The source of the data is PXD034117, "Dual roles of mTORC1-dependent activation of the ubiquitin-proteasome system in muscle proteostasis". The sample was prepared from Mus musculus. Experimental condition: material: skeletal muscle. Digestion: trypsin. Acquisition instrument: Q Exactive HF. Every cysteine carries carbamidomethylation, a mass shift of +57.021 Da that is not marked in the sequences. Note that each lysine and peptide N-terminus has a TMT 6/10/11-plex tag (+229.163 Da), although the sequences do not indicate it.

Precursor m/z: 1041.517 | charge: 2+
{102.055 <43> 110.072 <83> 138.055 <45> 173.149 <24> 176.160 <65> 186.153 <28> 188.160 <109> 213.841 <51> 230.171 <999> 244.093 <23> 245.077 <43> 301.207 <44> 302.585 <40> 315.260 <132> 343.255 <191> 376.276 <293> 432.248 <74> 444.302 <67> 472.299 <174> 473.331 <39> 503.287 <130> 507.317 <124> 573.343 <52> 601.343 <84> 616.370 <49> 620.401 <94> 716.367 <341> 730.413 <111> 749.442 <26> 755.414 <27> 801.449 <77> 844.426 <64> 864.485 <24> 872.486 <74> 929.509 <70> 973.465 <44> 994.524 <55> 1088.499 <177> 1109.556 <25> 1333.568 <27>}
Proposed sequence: LEEDQEDMNELMK
Confidence: 0.99
Lower-ranked matches: nothing close
Mods: only the fixed ones; Monoisotopic mass: 2081.0063 Da; Cleavages seen: 11 of 12; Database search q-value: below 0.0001; Protein: Unconventional myosin-XVIIIa (Myo18a, Q9JMH9)
Ions assigned:
m/z 230.171: tag ion
m/z 716.367: b4
m/z 376.276: y1
m/z 343.255: b1
m/z 1088.499: b7
m/z 472.299: b2
m/z 315.260: a1
m/z 507.317: y2
m/z 620.401: y3
m/z 601.343: b3
m/z 444.302: a2
m/z 844.426: b5
m/z 994.524: y6
m/z 573.343: a3
m/z 973.465: b6
m/z 102.055: imm E
m/z 245.077: internal ED
m/z 1333.568: b9
m/z 749.442: y4
m/z 1109.556: y7
m/z 244.093: internal DQ